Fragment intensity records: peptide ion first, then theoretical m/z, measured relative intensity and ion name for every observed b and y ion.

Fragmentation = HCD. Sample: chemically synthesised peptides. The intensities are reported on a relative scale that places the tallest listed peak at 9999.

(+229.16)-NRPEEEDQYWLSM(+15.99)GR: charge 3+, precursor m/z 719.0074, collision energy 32
175.119|588 y1
232.140|294 y2
250.661|588 b2++
363.708|882 b4++
428.230|588 b5++
466.208|588 y4
492.751|1177 b6++
550.265|9999 b7++
579.292|882 y5
614.294|2646 b8++
695.825|3530 b9++
765.371|1177 y6
788.865|2353 b10++
888.923|588 b12++
928.435|588 y7
1056.493|882 y8
1099.522|294 b7
1227.580|588 b8
1390.644|588 b9

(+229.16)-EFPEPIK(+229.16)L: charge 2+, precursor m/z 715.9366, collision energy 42
359.213|9999 b1
489.360|3401 y2
506.281|5097 b2
602.444|800 y3
603.334|800 b3
650.389|600 b7++
699.497|7597 y4
732.377|3000 b4
828.539|500 y5
829.429|500 b5
925.592|2700 y6
942.513|700 b6
1072.660|900 y7

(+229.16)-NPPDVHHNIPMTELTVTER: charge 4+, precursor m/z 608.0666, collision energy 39
175.119|3100 y1
304.162|800 y2
344.213|2400 b1
359.708|200 y6++
405.209|2900 y3
418.558|200 b9+++
445.240|900 b6++
504.278|3300 y4
513.770|1999 b7++
514.264|1200 y13+++
570.791|9999 b8++
571.286|5497 b13+++
605.325|6000 y5
627.333|6801 b9++
653.346|3899 b4
675.859|400 b10++
718.409|2199 y6
741.380|600 b11++
752.414|1300 b5
847.452|1100 y7
856.425|500 b13++
889.473|2400 b6
948.500|700 y8
1140.575|400 b8

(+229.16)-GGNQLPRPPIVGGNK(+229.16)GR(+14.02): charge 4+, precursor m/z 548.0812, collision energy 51
189.135|5200 y1
246.156|700 y2
258.831|3798 y5+++
287.192|1899 b1
344.213|4399 b2
416.254|700 y6++
458.256|7797 b3
465.291|200 y11+++
465.788|1700 y7++
476.780|2900 b7++
522.330|700 y8++
525.306|400 b8++
570.856|2600 y9++
586.315|9999 b4
619.383|1400 y10++
630.375|400 b10++
667.730|700 b16+++
699.399|3000 b5
745.959|200 y12++
774.478|600 y5
796.451|400 b6
831.500|800 y6
930.568|900 y7
1043.652|400 y8
1049.605|300 b8
1140.705|800 y9
1146.658|300 b9
1237.758|300 y10

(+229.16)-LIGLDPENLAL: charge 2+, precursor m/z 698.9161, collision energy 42
132.102|300 y1
203.139|300 y2
343.254|1899 b1
456.338|1500 b2
513.360|1899 b3
626.444|1600 b4
741.471|9999 b5
838.524|100 b6
967.566|1100 b7
1081.609|600 b8

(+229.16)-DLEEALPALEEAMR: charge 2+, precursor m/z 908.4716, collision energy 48
175.119|5200 y1
306.159|800 y2
345.197|9999 b1
377.197|2199 y3
458.281|2300 b2
506.239|1400 y4
587.324|3999 b3
635.282|300 y5
716.366|5698 b4
748.366|200 y6
787.404|4299 b5
819.403|100 y7
900.488|1500 b6
916.456|700 y8
1029.540|200 y9
1100.577|300 y10
1229.620|100 y11
1471.746|100 y13

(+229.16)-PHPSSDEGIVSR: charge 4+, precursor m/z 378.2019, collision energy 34
175.119|3300 y1
181.113|600 y3++
262.151|5497 y2
361.219|9999 y3
425.716|700 b6++
474.303|500 y4
490.238|400 b7++
518.748|2900 b8++
531.325|400 y5
575.291|200 b9++

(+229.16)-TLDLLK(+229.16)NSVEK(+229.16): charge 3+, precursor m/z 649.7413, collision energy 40
331.218|3100 b1
376.276|4099 y1
444.302|1500 b2
505.318|3000 y2
559.329|9999 b3
571.881|1600 b6++
581.863|1300 y6++
604.387|1500 y3
628.903|1200 b7++
638.405|1100 y7++
672.413|4699 b4
691.419|2500 y4
694.948|4099 y8++
721.953|900 b9++
752.461|1200 y9++
785.497|2500 b5
786.474|1800 b10++
805.462|3601 y5
809.003|1300 y10++
1142.755|300 b6
1162.720|600 y6
1256.798|200 b7
1275.804|200 y7
1343.830|200 b8
1442.898|200 b9

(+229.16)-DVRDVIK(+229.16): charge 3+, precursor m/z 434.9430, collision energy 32
245.184|200 y2++
300.687|500 b3++
345.197|5000 b1
358.200|1700 b4++
376.276|3300 y1
407.735|300 b5++
430.282|200 y5++
444.266|300 b2
479.816|9999 y6++
489.360|2099 y2
588.428|900 y3
703.455|600 y4
927.546|100 b6

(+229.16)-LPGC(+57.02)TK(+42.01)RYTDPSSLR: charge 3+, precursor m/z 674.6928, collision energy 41
175.119|3100 y1
288.203|400 y2
343.254|3601 b1
375.235|300 y3
462.267|200 y4
497.328|500 b3
542.810|300 b7++
559.320|9999 y5
657.359|400 b4
674.347|200 y6
683.360|100 y11++
732.379|1400 b10++
758.407|200 b5
840.412|200 y14++
928.512|100 b6
938.458|300 y8

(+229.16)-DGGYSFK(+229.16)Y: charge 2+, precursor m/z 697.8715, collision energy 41
345.197|7499 b1
402.219|2700 b2
459.240|6000 b3
539.339|5400 y2
607.335|1200 b7++
622.303|7997 b4
686.407|3100 y3
709.335|9999 b5
773.440|4199 y4
856.404|4099 b6
936.503|1300 y5
993.524|900 y6
1050.546|4699 y7

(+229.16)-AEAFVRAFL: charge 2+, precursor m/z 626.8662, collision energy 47
132.102|400 y1
279.170|1100 y2
301.207|2600 b1
430.250|6000 b2
452.266|1200 b6++
501.287|9999 b3
506.309|700 y4
605.377|300 y5
648.355|8197 b4
747.424|1600 b5
752.445|300 y6
823.482|1000 y7
952.525|200 y8

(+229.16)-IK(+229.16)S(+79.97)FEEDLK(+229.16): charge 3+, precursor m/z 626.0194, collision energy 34
343.254|3200 b1
350.760|4499 b2++
376.276|5097 y1
434.259|800 b3++
489.360|9999 y2
507.793|400 b4++
572.314|2600 b5++
604.387|3501 y3
636.836|1899 b6++
694.349|2400 b7++
700.512|400 b2
733.429|3401 y4
767.402|400 y8++
862.472|1999 y5
1009.540|2400 y6